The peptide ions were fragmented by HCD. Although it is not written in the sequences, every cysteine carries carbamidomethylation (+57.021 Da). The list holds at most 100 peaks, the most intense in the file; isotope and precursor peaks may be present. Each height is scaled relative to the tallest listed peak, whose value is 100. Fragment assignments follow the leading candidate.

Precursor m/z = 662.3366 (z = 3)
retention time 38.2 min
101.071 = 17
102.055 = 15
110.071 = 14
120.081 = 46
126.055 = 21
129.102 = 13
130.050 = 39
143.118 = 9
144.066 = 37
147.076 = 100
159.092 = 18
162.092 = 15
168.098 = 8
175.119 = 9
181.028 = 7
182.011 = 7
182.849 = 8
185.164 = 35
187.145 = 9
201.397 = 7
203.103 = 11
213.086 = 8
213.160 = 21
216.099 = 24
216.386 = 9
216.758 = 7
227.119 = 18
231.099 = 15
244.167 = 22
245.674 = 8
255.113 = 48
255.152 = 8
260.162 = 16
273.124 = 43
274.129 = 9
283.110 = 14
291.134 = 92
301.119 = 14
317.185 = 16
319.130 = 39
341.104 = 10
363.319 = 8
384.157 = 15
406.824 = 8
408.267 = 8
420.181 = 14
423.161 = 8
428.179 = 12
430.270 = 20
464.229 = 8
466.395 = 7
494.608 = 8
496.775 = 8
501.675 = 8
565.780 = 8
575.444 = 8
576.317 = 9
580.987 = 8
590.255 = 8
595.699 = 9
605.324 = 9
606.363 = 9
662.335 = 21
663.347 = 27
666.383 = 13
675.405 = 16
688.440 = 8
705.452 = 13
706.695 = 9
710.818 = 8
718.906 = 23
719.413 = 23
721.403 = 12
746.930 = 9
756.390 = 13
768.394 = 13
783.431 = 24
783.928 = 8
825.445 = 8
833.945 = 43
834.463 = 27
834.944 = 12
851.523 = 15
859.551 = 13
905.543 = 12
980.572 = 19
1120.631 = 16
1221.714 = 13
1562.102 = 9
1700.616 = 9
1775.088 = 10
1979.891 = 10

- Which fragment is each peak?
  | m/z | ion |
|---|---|
| 101.07 | imm Q |
| 102.06 | imm E |
| 110.07 | imm H |
| 120.08 | imm F |
| 130.05 | y1-NH3+ |
| 144.07 | a1+ |
| 147.08 | y1+ |
| 260.16 | y2+ |
| 291.13 | a2+ |
| 301.12 | b2-H2O+ |
| 317.19 | y3+ |
| 319.13 | b2+ |
| 420.18 | b3+ |
| 430.27 | y4+ |
| 605.32 | y16+++ |
| 666.38 | y6+ |
| 718.91 | y13++ |
| 719.41 | y13++ isotope |
| 783.43 | y14++ |
| 783.93 | y14++ isotope |
| 825.45 | y15-NH3++ |
| 833.95 | y15++ |
| 851.52 | y8+ |
| 980.57 | y9+ |
| 1221.71 | y11+ |

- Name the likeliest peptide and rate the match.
  - (ac)-EFTESQLQEGKHVIGLQ [high]